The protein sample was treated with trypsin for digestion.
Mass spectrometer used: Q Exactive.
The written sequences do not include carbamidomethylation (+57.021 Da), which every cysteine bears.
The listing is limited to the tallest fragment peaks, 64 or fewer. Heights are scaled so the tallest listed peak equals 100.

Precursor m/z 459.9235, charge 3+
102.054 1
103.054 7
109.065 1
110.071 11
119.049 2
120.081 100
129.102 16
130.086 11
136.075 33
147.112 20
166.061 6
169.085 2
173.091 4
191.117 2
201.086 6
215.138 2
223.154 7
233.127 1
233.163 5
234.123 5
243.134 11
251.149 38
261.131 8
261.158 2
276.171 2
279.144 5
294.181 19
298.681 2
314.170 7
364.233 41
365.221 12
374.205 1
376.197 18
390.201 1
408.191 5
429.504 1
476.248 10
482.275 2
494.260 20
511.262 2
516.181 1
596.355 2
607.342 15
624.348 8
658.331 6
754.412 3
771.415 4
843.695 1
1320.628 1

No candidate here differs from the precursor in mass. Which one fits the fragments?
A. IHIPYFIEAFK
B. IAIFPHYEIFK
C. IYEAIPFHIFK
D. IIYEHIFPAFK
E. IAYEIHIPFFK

The answer is A.

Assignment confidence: 0.99
Fragment matches: 102.054 (imm E), 110.071 (imm H), 120.081 (imm F), 129.102 (y1-H2O), 130.086 (y1-NH3), 136.075 (imm Y), 147.112 (y1), 173.091 (int. EA-CO), 201.086 (int. EA), 215.138 (int. IE-CO), 223.154 (a2), 233.163 (int. FI-CO), 243.134 (int. IE), 251.149 (b2), 261.158 (int. FI), 276.171 (y2-H2O), 294.181 (y2), 314.170 (int. IEA), 364.233 (b3), 365.221 (y3), 374.205 (int. IPY), 390.201 (int. FIE), 408.191 (int. PYF), 476.248 (y4-H2O), 494.260 (y4), 511.262 (int. HIPY), 596.355 (a5), 607.342 (y5), 624.348 (b5), 754.412 (y6), 771.415 (b6)